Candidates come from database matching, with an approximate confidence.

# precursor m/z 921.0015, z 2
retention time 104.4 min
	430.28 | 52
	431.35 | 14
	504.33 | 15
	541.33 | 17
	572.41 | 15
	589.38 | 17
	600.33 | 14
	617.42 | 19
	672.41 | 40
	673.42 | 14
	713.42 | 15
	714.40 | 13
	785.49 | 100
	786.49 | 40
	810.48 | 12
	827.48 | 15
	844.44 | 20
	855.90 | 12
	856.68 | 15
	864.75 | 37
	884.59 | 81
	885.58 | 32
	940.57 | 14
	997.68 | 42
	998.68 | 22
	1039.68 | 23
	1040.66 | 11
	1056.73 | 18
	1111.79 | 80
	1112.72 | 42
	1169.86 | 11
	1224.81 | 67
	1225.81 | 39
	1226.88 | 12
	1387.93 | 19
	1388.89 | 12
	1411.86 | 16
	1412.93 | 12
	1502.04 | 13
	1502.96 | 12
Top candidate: LPENYLNLVLNQPWK (confidence 99%)
Modified residues: none
Mass error: +0.1 ppm
Cleavages seen: 10 of 14
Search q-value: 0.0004
Measured neutral mass: 1839.988 Da
Residues the ladder does not order: P2-E3, N11-Q12, P13-K15
Peak labels:
	430.28 | 52 y3
	431.35 | 14 y3 isotope
	504.33 | 15 n/a
	541.33 | 17 y4-NH3
	572.41 | 15 n/a
	589.38 | 17 a5
	600.33 | 14 b5-NH3
	617.42 | 19 b5
	672.41 | 40 y5
	673.42 | 14 y5 isotope
	713.42 | 15 b6-NH3
	714.40 | 13 n/a
	785.49 | 100 y6
	786.49 | 40 y6 isotope
	810.48 | 12 n/a
	827.48 | 15 b7-NH3
	844.44 | 20 b7
	855.90 | 12 n/a
	856.68 | 15 n/a
	864.75 | 37 y14++
	884.59 | 81 y7
	885.58 | 32 y7 isotope
	940.57 | 14 b8-NH3
	997.68 | 42 y8
	998.68 | 22 y8 isotope
	1039.68 | 23 b9-NH3
	1040.66 | 11 b9-NH3 isotope
	1056.73 | 18 b9
	1111.79 | 80 y9
	1112.72 | 42 y9 isotope
	1169.86 | 11 b10
	1224.81 | 67 y10
	1225.81 | 39 y10 isotope
	1226.88 | 12 n/a
	1387.93 | 19 y11
	1388.89 | 12 y11 isotope
	1411.86 | 16 b12
	1412.93 | 12 b12 isotope
	1502.04 | 13 y12
	1502.96 | 12 y12 isotope

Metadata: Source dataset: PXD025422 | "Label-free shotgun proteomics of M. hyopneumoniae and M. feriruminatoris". Organisms in this study: Mesomycoplasma hyopneumoniae 232 and Mycoplasma feriruminatoris. The sample: strain: 232; material: cells; medium: Hayflick medium without glucose with 0.5% sodium pyruvate; time: 48 h growth. Enzymatic digestion was performed using trypsin. Fragmentation by CID; spectra measured on LTQ Orbitrap Velos. Fragment tolerance: 0.5 m/z.